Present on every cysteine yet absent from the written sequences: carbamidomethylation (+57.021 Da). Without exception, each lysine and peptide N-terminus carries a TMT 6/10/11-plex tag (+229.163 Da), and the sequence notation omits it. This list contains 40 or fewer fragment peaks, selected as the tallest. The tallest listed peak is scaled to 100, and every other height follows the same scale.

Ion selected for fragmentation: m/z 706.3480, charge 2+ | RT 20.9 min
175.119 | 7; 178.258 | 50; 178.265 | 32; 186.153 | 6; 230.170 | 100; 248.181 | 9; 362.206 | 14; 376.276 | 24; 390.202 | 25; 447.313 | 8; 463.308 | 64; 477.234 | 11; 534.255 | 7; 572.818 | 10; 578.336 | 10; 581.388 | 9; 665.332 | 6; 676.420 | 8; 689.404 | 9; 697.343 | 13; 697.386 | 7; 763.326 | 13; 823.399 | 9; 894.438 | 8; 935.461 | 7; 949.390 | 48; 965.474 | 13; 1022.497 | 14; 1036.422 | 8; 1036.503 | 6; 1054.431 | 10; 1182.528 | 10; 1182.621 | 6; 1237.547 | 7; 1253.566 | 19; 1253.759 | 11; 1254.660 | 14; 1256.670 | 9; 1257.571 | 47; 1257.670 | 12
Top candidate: CSGGDGADSK
How sure: 99%
Calculated monoisotopic mass: 1410.6815 Da; Error: -0.0 ppm; Matched intensity: 51%; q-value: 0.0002; Neutral mass: 1410.681 Da; Residues whose order the peaks leave open: G4-G6
Peak assignments: {"intact tag": 230.17, "a1": 362.21, "y1": 376.28, "b1": 390.20, "y2": 463.31, "b2": 477.23, "b3": 534.26, "y3": 578.34, "parent-H2O^2": 697.34, "b6": 763.33, "y8": 935.46, "b8": 949.39, "y9": 1022.50, "b9": 1036.42}

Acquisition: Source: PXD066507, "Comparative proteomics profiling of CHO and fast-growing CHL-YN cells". Sample source (organism): Cricetulus griseus. The sample: tmt channels: CHO-K1-IgG cells, CHL-YN-IgG cells, lung tissue (triplicates); fraction: 12. Enzymatic digestion was performed using trypsin. Fragmentation was carried out by HCD, with Orbitrap Fusion Lumos as the instrument.